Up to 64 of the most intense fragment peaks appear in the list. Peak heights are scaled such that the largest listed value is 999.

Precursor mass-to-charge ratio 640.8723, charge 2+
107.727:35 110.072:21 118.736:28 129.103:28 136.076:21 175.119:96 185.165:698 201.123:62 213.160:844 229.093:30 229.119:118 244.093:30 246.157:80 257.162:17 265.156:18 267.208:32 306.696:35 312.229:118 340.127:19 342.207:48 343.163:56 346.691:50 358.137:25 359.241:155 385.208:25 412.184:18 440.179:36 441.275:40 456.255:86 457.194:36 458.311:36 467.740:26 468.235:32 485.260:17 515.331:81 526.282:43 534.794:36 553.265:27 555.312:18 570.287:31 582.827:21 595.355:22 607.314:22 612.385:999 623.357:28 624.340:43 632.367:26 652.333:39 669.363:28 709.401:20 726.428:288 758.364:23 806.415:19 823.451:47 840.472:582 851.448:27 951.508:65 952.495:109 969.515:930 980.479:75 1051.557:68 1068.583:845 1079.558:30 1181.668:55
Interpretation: VLVENNPGVLAR (prob. 0.99)
Molecular formula: C56H97N17O17 | Theoretical neutral mass: 1279.7248 Da | Matched intensity: 88% | Backbone bonds with an ion: 11 of 11 | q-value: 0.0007 | Observed mass: 1279.730 Da | Stretches of unproven order: none
Fragment annotation: y1 = 175.119, y2 = 246.157, y3 = 359.241, y4 = 458.311, y5 = 515.331, y6 = 612.385, y6(2+) = 306.696, y7 = 726.428, y8 = 840.472, y9 = 969.515, y9(2+) = 485.260, y10 = 1068.583, y10(2+) = 534.794, y11 = 1181.668, b2 = 213.160, b3 = 312.229, b4 = 441.275, b5 = 555.312, b6 = 669.363, y6-NH3 = 595.355, y7-NH3 = 709.401, y8-NH3 = 823.451, y9-H2O = 951.508, y9-NH3 = 952.495, y10-NH3 = 1051.557, y10-NH3(2+) = 526.282, y11-NH3(2+) = 582.827, b6-NH3 = 652.333, b8-NH3 = 806.415, a2 = 185.165, int(VE-CO) = 201.123, int(NN) = 229.093, int(VE) = 229.119, int(EN) = 244.093, int(ENN-H2O) = 340.127, int(VEN) = 343.163, int(ENN) = 358.137

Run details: Biological source: Desulfofundulus sp. TPOSR. The sample: strain: TPOSR (DSM 110707); genome: GCF_011393055.1; material: cells; treatment: lactate (20 mM) as electron donor; time: mid-exponential phase. The digesting enzyme was trypsin. MS instrument: Orbitrap Exploris 480 | fragmentation: HCD.